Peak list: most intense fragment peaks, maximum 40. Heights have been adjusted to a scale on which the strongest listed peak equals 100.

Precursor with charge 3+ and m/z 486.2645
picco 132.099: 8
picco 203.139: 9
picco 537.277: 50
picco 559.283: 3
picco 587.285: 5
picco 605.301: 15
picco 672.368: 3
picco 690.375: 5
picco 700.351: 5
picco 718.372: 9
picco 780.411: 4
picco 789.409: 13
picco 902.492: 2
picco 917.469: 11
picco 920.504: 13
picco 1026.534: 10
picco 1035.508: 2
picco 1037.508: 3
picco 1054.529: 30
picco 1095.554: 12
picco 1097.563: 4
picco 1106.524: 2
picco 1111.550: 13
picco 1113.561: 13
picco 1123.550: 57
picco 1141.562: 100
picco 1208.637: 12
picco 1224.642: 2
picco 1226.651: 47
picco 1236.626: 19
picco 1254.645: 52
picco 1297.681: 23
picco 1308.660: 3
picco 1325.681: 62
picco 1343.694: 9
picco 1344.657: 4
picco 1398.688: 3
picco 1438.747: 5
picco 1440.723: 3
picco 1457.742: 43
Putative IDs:
#1 APRPDSRHHSLAL (confidence 99%)
Modifications: none
Elemental formula: C62H101N23O18
Backbone bonds with an ion: 7 of 12
From protein: tRNA-splicing endonuclease subunit Sen34 (TSEN34, Q9BSV6)
Protein positions: 71-83
Species: Homo sapiens
Observed mass: 1455.772 Da
Order taken from the database: A1-D5, S6-R7
Marked peaks:
203.139,y2
537.277,b5
780.411,b7
902.492,y8-H2O
917.469,b8
920.504,y8
1026.534,a9
1037.508,b9-NH3
1054.529,b9
1113.561,a10
1123.550,b10-H2O
1141.562,b10
1226.651,a11
1236.626,b11-H2O
1254.645,b11
1297.681,a12
1308.660,b12-NH3
1325.681,b12

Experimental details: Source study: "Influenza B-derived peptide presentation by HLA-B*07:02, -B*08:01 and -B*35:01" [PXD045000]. Source species: Homo sapiens. The sample: strain: C1R.B*07:02; material: B-lymphoblastoid cells; genotype: transfected with HLA-B*07:02; treatment: uninfected; extract: HLA class I peptides immunopurified with W6/32 antibody; fraction: pool 4. A protease was not used on the sample before the peptides were measured. The instrument in this experiment was Q Exactive.